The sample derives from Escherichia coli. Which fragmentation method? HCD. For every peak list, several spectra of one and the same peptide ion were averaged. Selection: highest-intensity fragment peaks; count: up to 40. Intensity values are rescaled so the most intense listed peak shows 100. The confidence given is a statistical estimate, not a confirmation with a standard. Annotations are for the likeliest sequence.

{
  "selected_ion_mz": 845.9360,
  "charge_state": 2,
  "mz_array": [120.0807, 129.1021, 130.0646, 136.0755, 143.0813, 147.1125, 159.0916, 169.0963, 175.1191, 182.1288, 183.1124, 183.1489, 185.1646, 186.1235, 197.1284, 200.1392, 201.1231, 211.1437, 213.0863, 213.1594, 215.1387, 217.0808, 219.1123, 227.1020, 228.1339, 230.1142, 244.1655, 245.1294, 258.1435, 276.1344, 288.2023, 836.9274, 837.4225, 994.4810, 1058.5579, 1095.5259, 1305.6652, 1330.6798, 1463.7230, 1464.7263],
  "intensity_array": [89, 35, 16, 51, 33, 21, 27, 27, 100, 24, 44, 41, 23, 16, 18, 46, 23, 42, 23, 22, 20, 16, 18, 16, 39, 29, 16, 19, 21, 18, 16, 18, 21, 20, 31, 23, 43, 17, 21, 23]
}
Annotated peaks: 120.0807 F immonium, 175.1191 y1, 200.1392 a2, 228.1339 b2, 258.1435 internal VAS, 288.2023 y2, 836.9274 prec-H2O++, 837.4225 prec-NH3++, 994.4810 y8, 1095.5259 y9, 1305.6652 y11, 1463.7230 y13, 1464.7263 y13 13C
Rank 1: QVASPLTFATEEEIR (prob. 90%)
Monoisotopic mass: 1689.8574 Da | Share of listed intensity explained: 41% | Cleavages seen: 6 of 14 | Protein: Proline--tRNA ligase (proS, P16659)